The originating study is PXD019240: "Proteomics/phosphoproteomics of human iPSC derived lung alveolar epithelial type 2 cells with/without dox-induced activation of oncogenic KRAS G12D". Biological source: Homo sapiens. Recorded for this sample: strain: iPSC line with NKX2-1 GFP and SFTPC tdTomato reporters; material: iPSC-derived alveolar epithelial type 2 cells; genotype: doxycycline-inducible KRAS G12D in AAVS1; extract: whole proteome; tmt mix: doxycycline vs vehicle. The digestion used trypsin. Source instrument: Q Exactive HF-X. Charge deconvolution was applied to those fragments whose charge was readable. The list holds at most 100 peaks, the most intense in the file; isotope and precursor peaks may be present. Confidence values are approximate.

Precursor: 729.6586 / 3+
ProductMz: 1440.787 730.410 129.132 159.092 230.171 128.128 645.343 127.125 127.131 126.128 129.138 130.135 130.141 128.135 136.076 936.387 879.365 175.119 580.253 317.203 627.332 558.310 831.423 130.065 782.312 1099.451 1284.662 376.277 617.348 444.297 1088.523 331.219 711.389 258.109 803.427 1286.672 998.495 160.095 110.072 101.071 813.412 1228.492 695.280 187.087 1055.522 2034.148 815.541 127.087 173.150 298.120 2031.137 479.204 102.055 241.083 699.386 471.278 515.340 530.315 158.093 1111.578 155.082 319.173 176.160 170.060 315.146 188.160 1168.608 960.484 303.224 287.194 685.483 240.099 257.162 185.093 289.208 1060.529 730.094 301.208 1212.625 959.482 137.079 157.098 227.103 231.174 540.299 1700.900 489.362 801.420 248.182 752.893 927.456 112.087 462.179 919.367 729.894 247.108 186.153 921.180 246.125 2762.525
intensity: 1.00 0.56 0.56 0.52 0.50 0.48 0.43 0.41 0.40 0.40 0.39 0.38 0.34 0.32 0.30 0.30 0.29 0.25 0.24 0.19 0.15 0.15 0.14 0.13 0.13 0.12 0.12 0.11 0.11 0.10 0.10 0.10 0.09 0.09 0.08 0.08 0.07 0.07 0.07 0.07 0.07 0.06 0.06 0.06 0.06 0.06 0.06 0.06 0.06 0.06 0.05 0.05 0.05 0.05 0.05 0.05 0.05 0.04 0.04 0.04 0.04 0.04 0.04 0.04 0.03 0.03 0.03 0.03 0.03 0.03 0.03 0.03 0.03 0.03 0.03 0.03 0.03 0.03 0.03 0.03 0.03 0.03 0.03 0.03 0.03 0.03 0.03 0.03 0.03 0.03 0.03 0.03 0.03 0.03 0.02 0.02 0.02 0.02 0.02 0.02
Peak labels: 175.119 y1 +R; 319.173 y3 +GS; 479.204 y4 +C[+57.0215]; 580.253 y5 +T; 695.280 y6 +D; 782.312 y7 +S; 879.365 y8 +P; 936.387 y9 +G; 1099.451 y10 +Y; 1228.492 y11 +E; 317.203 b1 +[+229.1629]-S; 471.278 b3 +PG; 558.310 b4 +S; 645.343 b5 +S; 831.423 b6 +W; 959.482 b7 +Q; 1088.523 b8 +E; 158.093 y1-NH3; 462.179 y4-NH3; 919.367 y9-NH3; 540.299 b4-H2O; 627.332 b5-H2O; 813.412 b6-H2O; 289.208 a1; 530.315 a4; 617.348 a5; 803.427 a6; 1060.529 a8; 127.087 int. PG-CO; 155.082 int. PG; 157.098 int. PS-CO; 185.093 int. PS; 240.099 int. QE-H2O; 258.109 int. QE; 315.146 int. WQ; 101.071 imm Q; 102.055 imm E; 112.087 imm R-NH3; 136.076 imm Y; 159.092 imm W; 230.171 cleaved tag; 126.128 reporter; 127.125 reporter; 127.131 reporter; 128.128 reporter; 128.135 reporter; 129.132 reporter; 129.138 reporter; 130.135 reporter; 130.141 reporter; 137.079 imm Y M+1; 160.095 imm W M+1; 231.174 cleaved tag M+1; 960.484 b7 M+1
Ranked matches:
#1 [+229.1629]-SPGSSWQEYGPSDTC[+57.0215]GSR	0.99
Precursor mass error: +0.1 ppm
Organism: Homo sapiens
Residues whose order the peaks leave open: P2-G3, G16-S17